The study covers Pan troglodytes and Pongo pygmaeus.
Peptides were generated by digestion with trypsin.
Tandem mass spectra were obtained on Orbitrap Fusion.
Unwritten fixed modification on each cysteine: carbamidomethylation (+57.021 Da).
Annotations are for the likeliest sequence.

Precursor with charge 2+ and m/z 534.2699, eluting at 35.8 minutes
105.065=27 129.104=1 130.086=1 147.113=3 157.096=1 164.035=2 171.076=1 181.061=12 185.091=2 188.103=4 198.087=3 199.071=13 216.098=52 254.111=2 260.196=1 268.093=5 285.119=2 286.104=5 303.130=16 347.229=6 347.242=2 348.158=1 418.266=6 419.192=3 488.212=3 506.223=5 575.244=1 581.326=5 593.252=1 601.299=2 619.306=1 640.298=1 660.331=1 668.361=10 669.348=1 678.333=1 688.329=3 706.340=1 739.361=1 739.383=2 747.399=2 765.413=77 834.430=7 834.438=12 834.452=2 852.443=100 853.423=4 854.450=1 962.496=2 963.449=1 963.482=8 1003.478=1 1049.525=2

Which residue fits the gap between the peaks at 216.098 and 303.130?
The spacing of 87.032 matches serine (S), whose residue mass is 87.032.

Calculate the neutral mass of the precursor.
1066.525 Da, found by subtracting 1.00728 from the m/z and multiplying the difference by 2.

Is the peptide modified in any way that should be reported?
None.

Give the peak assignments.
130.086 (y1-NH3), 147.113 (y1), 157.096 (int(SP-CO)), 185.091 (int(SP)), 188.103 (a2), 198.087 (b2-H2O), 199.071 (b2-NH3), 216.098 (b2), 260.196 (y2), 285.119 (b3-H2O), 286.104 (b3-NH3), 303.130 (b3), 347.229 (y3), 348.158 (int(PSY)), 418.266 (y4), 419.192 (int(PSYA)), 506.223 (int(PSYAS)), 581.326 (y5), 619.306 (int(PSYASL)), 668.361 (y6), 747.399 (y7-H2O), 765.413 (y7), 834.438 (y8-H2O), 852.443 (y8), 962.496 (y9-H2O), 963.482 (y9-NH3)

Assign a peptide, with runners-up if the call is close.
SQSPSYASLK - near certain